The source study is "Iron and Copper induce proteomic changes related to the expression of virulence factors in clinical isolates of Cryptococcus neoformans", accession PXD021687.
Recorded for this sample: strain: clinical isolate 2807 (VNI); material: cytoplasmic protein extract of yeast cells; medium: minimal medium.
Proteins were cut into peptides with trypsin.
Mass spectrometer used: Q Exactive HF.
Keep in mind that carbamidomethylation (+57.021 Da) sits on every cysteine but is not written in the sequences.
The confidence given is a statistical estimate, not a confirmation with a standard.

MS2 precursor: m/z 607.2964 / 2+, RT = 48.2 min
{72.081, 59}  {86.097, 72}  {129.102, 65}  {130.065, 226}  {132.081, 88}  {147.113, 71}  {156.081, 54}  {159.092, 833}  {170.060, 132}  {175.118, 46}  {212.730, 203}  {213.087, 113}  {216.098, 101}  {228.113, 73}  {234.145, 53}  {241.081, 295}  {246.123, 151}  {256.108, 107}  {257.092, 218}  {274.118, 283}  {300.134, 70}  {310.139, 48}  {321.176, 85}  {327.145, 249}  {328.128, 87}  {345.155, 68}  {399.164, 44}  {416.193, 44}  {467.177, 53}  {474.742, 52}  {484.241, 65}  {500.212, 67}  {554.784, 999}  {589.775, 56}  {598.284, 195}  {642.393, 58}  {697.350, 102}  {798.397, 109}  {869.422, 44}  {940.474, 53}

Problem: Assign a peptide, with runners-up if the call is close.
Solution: WSAATVNYSSK
Conf.: high
Close rivals: none

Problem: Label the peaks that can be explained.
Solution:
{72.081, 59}[immonium V]  {86.097, 72}[n/a]  {129.102, 65}[y(1)-H2O]  {130.065, 226}[n/a]  {132.081, 88}[n/a]  {147.113, 71}[y(1)]  {156.081, 54}[n/a]  {159.092, 833}[immonium W]  {170.060, 132}[n/a]  {175.118, 46}[n/a]  {212.730, 203}[n/a]  {213.087, 113}[n/a]  {216.098, 101}[n/a]  {228.113, 73}[n/a]  {234.145, 53}[y(2)]  {241.081, 295}[n/a]  {246.123, 151}[a(2)]  {256.108, 107}[b(2)-H2O]  {257.092, 218}[n/a]  {274.118, 283}[b(2)]  {300.134, 70}[n/a]  {310.139, 48}[n/a]  {321.176, 85}[y(3)]  {327.145, 249}[b(3)-H2O]  {328.128, 87}[n/a]  {345.155, 68}[b(3)]  {399.164, 44}[n/a]  {416.193, 44}[b(4)]  {467.177, 53}[n/a]  {474.742, 52}[n/a]  {484.241, 65}[y(4)]  {500.212, 67}[n/a]  {554.784, 999}[n/a]  {589.775, 56}[n/a]  {598.284, 195}[y(5)]  {642.393, 58}[n/a]  {697.350, 102}[y(6)]  {798.397, 109}[y(7)]  {869.422, 44}[n/a]  {940.474, 53}[y(9)]

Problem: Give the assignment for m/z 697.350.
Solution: Peak m/z 697.350 -> y(6): the last 6 residues (VNYSSK), charge 1+.

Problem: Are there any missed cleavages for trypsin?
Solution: Zero missed sites.

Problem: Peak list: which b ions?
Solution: b2, b3 and b4.